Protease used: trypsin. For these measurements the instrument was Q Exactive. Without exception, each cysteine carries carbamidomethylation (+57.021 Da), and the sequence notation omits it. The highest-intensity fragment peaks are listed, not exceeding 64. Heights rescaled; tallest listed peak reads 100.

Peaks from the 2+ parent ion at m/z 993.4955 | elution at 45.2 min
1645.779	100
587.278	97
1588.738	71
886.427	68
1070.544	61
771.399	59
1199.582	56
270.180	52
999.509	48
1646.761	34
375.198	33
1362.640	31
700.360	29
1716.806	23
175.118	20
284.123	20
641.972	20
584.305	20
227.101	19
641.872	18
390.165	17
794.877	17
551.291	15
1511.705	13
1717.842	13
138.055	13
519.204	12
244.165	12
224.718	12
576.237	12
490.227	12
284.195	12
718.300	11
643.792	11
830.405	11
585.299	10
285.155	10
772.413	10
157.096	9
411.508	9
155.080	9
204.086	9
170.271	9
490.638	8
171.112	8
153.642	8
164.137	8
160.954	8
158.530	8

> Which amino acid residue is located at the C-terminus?
R (arginine).

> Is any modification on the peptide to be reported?
Modifications to report: none.

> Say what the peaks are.
155.080 GP internal
157.096 b2
175.118 y1
227.101 PE internal
270.180 b3
284.123 GPE internal
284.195 VLA internal
375.198 y3
390.165 PEY internal
490.227 y4
519.204 PEYE internal
587.278 y5
700.360 y6
771.399 y7
794.877 y14 2+
886.427 y8
999.509 y9
1070.544 y10
1199.582 y11
1362.640 y12
1588.738 y14
1645.779 y15
1716.806 y16

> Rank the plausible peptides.
GVLAGPEYEALDALPDAER
Posterior probability: 99%

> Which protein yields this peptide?
Nucleolar protein 3 (NOL3, A0A8I3NEH9), residues 38 to 56.

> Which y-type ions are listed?
y1, y3, y4, y5, y6, y7, y8, y9, y10, y11, y12, y14, y15 and y16.

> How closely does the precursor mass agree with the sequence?
We calculate m/z 993.4944, so the error is +1.1 ppm.